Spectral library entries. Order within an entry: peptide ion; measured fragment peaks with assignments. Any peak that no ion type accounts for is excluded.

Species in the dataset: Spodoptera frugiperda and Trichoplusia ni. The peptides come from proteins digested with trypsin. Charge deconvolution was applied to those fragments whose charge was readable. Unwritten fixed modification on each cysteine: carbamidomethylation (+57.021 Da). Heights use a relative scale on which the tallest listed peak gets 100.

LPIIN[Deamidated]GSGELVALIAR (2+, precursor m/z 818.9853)
BEGIN PEAKS
175.120; 2 <y1>
183.149; 19 <a2>
211.144; 40 <b2>
246.158; 2 <y2>
324.229; 26 <b3>
409.319; 3 <a4>
437.311; 5 <b4>
439.259; 4 <int PIIN[Deamidated]>
472.327; 1 <y4>
543.362; 2 <y5>
552.338; 1 <b5>
642.430; 3 <y6>
755.509; 4 <y7>
941.577; 7 <y9>
1028.616; 10 <y10>
1085.632; 38 <y11>
1183.635; 2 <y12-NH3>
1200.658; 100 <y12>
1313.745; 62 <y13>
1523.879; 11 <y15>
END PEAKS
Match probability: 0.99

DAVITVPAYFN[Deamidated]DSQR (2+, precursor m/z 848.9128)
BEGIN PEAKS
286.140; 18 <b3>
390.211; 6 <y3>
482.259; 6 <b5-H2O>
505.237; 16 <y4>
620.257; 4 <y5>
1098.488; 100 <y9>
1197.542; 5 <y10>
1298.593; 19 <y11>
END PEAKS
Match probability: 0.99

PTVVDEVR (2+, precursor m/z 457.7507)
BEGIN PEAKS
158.093; 2 <y1-NH3>
171.113; 26 <a2>
173.129; 5 <int TV-CO>
175.119; 10 <y1>
181.097; 18 <b2-H2O>
183.113; 2 <int TV-H2O>
199.108; 20 <b2>
201.124; 4 <int TV>
215.103; 3 <int VD>
229.118; 1 <int EV>
245.078; 3 <int DE>
257.161; 3 <y2-NH3>
274.188; 23 <y2>
280.166; 9 <b3-H2O>
298.177; 4 <b3>
344.146; 5 <int VDE>
403.231; 19 <y3>
415.221; 1 <int TVVD>
443.216; 3 <int VVDE>
501.230; 3 <y4-NH3>
518.257; 21 <y4>
600.303; 2 <y5-NH3>
617.326; 52 <y5>
699.370; 1 <y6-NH3>
716.394; 79 <y6>
799.432; 4 <y7-H2O>
800.423; 2 <y7-NH3>
817.442; 100 <y7>
914.494; 7 <prec>
END PEAKS
Match probability: 0.99